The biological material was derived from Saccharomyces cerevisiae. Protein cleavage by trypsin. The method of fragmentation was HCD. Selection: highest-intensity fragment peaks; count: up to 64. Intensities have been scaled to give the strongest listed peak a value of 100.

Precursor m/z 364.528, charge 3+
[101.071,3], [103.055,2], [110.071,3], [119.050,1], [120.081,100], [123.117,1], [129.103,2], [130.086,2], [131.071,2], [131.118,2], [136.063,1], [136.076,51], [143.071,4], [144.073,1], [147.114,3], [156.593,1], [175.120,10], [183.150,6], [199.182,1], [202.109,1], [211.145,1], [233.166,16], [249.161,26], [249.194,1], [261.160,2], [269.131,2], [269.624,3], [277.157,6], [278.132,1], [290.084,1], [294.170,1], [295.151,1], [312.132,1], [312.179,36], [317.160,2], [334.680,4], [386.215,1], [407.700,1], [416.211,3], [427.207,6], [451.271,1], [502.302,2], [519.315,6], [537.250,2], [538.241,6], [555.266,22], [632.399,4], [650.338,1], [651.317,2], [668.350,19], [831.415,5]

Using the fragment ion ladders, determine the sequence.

The precursor at m/z 364.528, charge 3+, has a neutral mass of 1090.562 Da.

y series read C-terminus first; origin at water plus a proton (19.018):
y1 175.120: +156.102 = R
y2 312.179: +137.059 = H
y3 427.207: +115.028 = D
y4 555.266: +128.059 = Q
y5 668.350: +113.084 = L/I
y6 831.415: +163.065 = Y
From the final y ion to the full peptide (MH+): 260.15 = possibly F + L/I (order not shown)

These steps get as far as {260.15}YLQDHR, leaving the gaps open. Each L may be isoleucine.

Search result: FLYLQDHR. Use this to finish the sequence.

260.15 = FL (calculated 260.152)
Peptide mass: 1090.556 Da (calculated).

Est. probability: 0.99
Ion assignments:
mz,ion
175.120,y1
312.179,y2
156.593,y2^2+
427.207,y3
555.266,y4
668.350,y5
334.680,y5^2+
831.415,y6
416.211,y6^2+
261.160,b2
294.170,y2-H2O
295.151,y2-NH3
537.250,y4-H2O
538.241,y4-NH3
269.131,y4-H2O^2+
269.624,y4-NH3^2+
650.338,y5-H2O
407.700,y6-NH3^2+
233.166,a2
249.161,int LY-CO
277.157,int LY
101.071,imm. Q
110.071,imm. H
120.081,imm. F
136.076,imm. Y